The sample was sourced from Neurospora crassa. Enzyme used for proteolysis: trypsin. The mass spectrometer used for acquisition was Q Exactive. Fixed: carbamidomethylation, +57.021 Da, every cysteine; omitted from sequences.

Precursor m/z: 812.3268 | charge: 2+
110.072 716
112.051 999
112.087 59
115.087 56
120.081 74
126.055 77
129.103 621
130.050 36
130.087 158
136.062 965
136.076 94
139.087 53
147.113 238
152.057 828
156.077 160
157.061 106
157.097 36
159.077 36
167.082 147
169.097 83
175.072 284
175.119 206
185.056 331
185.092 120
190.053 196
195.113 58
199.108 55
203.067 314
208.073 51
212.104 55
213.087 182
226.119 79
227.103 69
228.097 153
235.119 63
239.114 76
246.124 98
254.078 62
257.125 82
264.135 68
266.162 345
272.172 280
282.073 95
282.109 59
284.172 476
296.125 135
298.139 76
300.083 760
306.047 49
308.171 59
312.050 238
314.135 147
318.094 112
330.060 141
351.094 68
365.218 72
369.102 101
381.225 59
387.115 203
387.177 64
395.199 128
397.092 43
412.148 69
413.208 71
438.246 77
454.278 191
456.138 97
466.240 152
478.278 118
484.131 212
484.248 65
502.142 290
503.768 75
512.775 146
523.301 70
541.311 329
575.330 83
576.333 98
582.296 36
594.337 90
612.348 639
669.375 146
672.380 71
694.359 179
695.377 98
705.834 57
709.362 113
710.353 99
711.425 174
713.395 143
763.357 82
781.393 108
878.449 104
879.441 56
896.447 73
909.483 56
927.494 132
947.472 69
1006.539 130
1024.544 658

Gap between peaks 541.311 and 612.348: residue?
Observed difference: 71.037. Matching residue: alanine (A). Residue mass: 71.037.

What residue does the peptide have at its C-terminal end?
K (lysine).

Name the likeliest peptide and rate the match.
DSDS(ph)DPDTVASGLHK (98%)

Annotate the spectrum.
mz,ion
300.083,b3-H2O
110.072,Imm-H
1024.544,y10
612.348,y6
129.103,y1-H2O
284.172,y2
266.162,y2-H2O
185.056,b2-H2O
541.311,y5
203.067,b2
502.142,b5-H3PO4
175.072,a2
147.113,y1
387.115,b4-H3PO4
454.278,y4
130.087,y1-NH3
314.135,int PDT
512.775,y10 2+
296.125,int PDT-H2O
927.494,y9
1006.539,y10-H2O
318.094,b3
594.337,y6-H2O
503.768,y10-H2O 2+
523.301,y5-H2O
308.171,int GLH
705.834,y14-H3PO4 2+
909.483,y9-H2O

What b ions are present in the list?
b2 and b3.